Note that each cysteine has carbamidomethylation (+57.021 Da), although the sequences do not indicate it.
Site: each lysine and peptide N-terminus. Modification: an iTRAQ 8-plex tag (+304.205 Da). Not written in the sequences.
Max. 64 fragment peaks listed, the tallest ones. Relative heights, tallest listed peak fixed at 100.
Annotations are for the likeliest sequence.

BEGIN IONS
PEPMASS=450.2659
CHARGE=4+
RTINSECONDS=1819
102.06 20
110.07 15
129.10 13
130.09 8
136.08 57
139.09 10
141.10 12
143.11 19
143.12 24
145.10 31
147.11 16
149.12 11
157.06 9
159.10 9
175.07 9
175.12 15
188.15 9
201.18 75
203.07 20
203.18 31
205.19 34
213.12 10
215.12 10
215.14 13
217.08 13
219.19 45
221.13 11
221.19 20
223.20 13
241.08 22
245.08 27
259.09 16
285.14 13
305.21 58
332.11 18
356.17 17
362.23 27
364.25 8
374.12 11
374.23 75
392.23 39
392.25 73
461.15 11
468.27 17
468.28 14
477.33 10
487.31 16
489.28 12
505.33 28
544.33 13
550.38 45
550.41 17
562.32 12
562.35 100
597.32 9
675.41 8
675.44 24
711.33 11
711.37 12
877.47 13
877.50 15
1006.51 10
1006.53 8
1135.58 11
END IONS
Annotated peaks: 332.11 int SDE | 364.25 a1 | 374.12 int DEE | 392.25 b1 | 461.15 int SDEE | 477.33 a2 | 487.31 b2-H2O | 505.33 b2 | 544.33 b3-H2O | 550.38 y2 | 562.32 y7^2 | 562.35 b3 | 675.44 b4 | 877.50 b6 | 1006.53 b7 | 1135.58 b8
Plausible peptides:
- SLGLSDEEIVK | very high
Calculated mass: 1797.0345 Da
From protein: leucine--tRNA ligase (LARS1, A0ABI7Y1U2)
Location: 163-173
Species: Felis catus
Measured neutral mass: 1797.034 Da
Stretches of unproven order: S5-D6, V10-K11

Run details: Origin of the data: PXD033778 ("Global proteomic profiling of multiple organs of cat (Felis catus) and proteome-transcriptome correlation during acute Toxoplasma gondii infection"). The sample is from Felis catus. Experimental condition: time: 7 days post-infection. Cleaved with trypsin. The experiment used TripleTOF 5600 as its mass spectrometer.